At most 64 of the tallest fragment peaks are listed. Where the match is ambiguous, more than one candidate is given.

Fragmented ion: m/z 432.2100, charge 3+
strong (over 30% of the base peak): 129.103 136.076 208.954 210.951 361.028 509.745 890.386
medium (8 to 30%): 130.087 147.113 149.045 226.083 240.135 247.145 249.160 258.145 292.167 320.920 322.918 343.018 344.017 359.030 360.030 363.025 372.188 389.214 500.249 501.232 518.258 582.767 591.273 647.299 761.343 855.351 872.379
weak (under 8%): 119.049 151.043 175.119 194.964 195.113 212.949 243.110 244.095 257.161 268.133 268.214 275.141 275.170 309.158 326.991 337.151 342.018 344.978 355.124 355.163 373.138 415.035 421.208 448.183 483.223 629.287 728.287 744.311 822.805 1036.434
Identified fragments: 147.11 y(1) | 275.17 y(2) | 389.21 y(3) | 195.11 y(3)^2 | 518.26 y(4) | 647.30 y(5) | 761.34 y(6) | 890.39 y(7) | 509.75 y(8)^2 | 591.27 y(9)^2 | 129.10 y(1)-H2O | 130.09 y(1)-NH3 | 257.16 y(2)-H2O | 258.15 y(2)-NH3 | 372.19 y(3)-NH3 | 500.25 y(4)-H2O | 501.23 y(4)-NH3 | 629.29 y(5)-H2O | 744.31 y(6)-NH3 | 872.38 y(7)-H2O | 582.77 y(9)-NH3^2 | 249.16 a(2) | 355.12 int ENE-H2O | 373.14 int ENE | 421.21 int YKE | 136.08 Y immonium
Ranked matches:
* LYKENEENQK | 0.90
Mods: none
Formula: C55H87N15O21
Calculated mass: 1293.6201 Da
Mass error: -9.2 ppm
Share of listed intensity explained: 51%
Source protein: E3 ubiquitin-protein ligase RNF34 (RNF34, Q969K3)
Species: Homo sapiens
Measured neutral mass: 1293.608 Da
Order not fixed by the main ion series: none

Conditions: Source organism: Homo sapiens. Cleavage enzyme: trypsin. Fragmentation: HCD.